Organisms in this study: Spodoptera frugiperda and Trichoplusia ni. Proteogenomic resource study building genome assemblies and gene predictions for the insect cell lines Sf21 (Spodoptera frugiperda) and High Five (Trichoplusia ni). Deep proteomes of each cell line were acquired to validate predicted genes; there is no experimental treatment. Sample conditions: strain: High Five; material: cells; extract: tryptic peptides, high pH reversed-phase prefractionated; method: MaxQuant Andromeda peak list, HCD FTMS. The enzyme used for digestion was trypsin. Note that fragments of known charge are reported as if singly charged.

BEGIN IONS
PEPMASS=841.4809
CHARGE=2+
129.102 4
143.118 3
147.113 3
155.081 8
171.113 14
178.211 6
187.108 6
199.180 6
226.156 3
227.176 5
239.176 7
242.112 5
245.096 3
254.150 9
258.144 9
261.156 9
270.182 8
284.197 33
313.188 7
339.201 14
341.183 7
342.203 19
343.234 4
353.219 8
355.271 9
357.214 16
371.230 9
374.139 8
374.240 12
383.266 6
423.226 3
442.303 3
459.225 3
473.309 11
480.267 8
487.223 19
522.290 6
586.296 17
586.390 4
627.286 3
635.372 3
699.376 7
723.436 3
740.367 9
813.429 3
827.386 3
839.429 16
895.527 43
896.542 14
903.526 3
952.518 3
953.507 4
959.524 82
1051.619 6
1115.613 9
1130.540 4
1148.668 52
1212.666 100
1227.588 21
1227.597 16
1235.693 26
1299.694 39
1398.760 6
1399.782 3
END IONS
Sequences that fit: {"IGIVSPGVPM(+15.99)EIVLNK": 0.99}
Mods: oxidation on M10; Chemical formula: C76H132N18O22S; Mass error: -0.7 ppm; Matched intensity: 74%; Bonds covered: 11 of 15; From protein: Hypoxia up-regulated protein 1 (LOC113508064, A0A7E5X2D5); Protein's organism: Trichoplusia ni; Precursor neutral mass: 1680.947 Da
Fragment matches: 147.113 is y1; 261.156 is y2; 374.240 is y3; 473.309 is y4; 586.390 is y5; 959.524 is y8; 480.267 is y8^2; 1115.613 is y10; 1212.666 is y11; 1299.694 is y12; 1398.760 is y13; 171.113 is b2; 284.197 is b3; 383.266 is b4; 723.436 is b8; 129.102 is y1-H2O; 357.214 is y3-NH3; 895.527 is y8-CH4SO; 1051.619 is y10-CH4SO; 1148.668 is y11-CH4SO; 1235.693 is y12-CH4SO; 903.526 is b10-CH4SO; 143.118 is a2; 355.271 is a4; 155.081 is internal PG; 187.108 is internal VS; 242.112 is internal SPG; 245.096 is internal PM(+15.99); 254.150 is internal PGV; 270.182 is internal GIV; 341.183 is internal VSPG; 342.203 is internal EIV; 374.139 is internal PM(+15.99)E; 487.223 is internal PM(+15.99)EI; 699.376 is internal PM(+15.99)EIVL